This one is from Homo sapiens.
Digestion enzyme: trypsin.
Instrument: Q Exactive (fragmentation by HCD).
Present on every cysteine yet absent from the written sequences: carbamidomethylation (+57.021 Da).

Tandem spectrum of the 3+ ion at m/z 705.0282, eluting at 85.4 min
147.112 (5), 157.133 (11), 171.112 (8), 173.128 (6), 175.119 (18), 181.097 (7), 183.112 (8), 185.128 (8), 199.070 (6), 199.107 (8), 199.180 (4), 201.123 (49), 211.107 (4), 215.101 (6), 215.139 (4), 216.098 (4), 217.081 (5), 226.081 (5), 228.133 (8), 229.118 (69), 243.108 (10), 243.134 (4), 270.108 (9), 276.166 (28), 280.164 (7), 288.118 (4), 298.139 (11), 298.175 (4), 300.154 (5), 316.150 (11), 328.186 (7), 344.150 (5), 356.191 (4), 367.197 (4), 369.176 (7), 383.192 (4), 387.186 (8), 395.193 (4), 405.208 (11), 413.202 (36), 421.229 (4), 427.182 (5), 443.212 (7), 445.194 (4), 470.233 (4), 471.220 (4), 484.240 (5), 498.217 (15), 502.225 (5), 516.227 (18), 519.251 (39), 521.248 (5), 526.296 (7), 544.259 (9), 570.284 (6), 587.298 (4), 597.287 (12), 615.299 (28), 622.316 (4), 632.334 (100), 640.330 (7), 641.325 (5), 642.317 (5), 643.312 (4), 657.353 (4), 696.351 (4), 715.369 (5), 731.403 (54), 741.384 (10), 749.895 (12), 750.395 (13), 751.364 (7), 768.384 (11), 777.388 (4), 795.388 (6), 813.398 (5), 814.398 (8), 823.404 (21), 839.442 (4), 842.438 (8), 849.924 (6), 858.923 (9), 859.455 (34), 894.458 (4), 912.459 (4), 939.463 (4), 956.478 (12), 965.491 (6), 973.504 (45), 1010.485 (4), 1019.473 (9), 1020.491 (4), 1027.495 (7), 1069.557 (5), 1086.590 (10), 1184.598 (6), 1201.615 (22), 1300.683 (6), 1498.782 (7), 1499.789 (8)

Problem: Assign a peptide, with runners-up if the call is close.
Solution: VEVDTAPTVDLNQVLNETR, 99%

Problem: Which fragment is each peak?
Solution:
  632.334 y5
  229.118 b2
  731.403 y6
  201.123 a2
  973.504 y8
  519.251 y4
  413.202 int. PTVD
  859.455 y7
  276.166 y2
  615.299 b6
  1201.615 y10
  175.119 y1
  750.395 y13^2 isotope
  749.895 y13^2
  597.287 b6-H2O
  956.478 y8-NH3
  316.150 int. VDT
  405.208 y3
  298.139 int. VDT-H2O
  741.384 y13-NH3^2
  1086.590 y9
  243.108 int. NQ
  270.108 int. DTA-H2O
  544.259 b5
  387.186 int. VDTA
  199.107 int. PT
  171.112 int. PT-CO
  228.133 int. LN
  1499.789 y13 isotope
  842.438 y7-NH3
  181.097 int. PT-H2O
  1027.495 b10
  280.164 int. PTV-H2O
  443.212 b4
  640.330 int. PTVDLN
  328.186 b3
  1498.782 y13
  1184.598 y10-NH3
  1300.683 y11
  215.101 int. VD
  199.070 int. DT-H2O
  795.388 b8-H2O
  1069.557 y9-NH3
  502.225 y4-NH3
  813.398 b8
  217.081 int. DT
  471.220 int. DLNQ
  298.175 int. PTV
  211.107 b2-H2O
  445.194 int. EVDT
  421.229 y7-H2O^2
  288.118 int. DTA
  356.191 int. LNQ
  587.298 a6
  894.458 b9-H2O
  912.459 b9

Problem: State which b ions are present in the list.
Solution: b2, b3, b4, b5, b6, b8, b9 and b10.

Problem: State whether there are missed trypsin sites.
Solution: Missed sites: 0.